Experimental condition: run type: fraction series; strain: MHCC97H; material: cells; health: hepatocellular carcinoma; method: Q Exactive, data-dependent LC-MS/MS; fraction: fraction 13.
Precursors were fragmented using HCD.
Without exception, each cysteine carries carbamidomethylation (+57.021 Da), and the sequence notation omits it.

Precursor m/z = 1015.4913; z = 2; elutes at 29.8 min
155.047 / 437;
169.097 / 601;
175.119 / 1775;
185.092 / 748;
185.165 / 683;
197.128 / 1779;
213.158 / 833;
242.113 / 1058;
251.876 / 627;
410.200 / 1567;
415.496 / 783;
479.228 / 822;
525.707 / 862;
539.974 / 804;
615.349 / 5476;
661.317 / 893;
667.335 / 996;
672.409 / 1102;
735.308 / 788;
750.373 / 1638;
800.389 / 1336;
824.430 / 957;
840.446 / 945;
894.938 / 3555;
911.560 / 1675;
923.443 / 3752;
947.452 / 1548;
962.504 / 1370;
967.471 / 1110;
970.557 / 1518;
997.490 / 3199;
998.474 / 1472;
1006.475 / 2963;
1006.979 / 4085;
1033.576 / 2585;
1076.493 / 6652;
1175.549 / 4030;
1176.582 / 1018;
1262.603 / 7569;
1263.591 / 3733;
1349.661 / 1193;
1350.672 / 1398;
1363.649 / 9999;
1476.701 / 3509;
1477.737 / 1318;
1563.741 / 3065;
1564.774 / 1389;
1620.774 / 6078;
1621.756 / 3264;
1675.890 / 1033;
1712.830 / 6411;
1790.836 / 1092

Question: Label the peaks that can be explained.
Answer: y1 +R 175.119, y7 800.389, y8 +F 947.452, y9 +E 1076.493, y10 +V 1175.549, y11 +S 1262.603, y12 +T 1363.649, y13 +L 1476.701, y14 +S 1563.741, y15 +G 1620.774, y17(2+) +PA 894.938, y18(2+) +G 923.443, b2 +PS 185.092, b3 +G 242.113, b5 +PA 410.200, b8 +GSL 667.335, b9-H2O 750.373, p-H2O(2+) 1006.475, p-NH3(2+) 1006.979, PA internal 169.097

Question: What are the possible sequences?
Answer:
* PSGPAGSLTSVEFCGGTHLR, probability 99%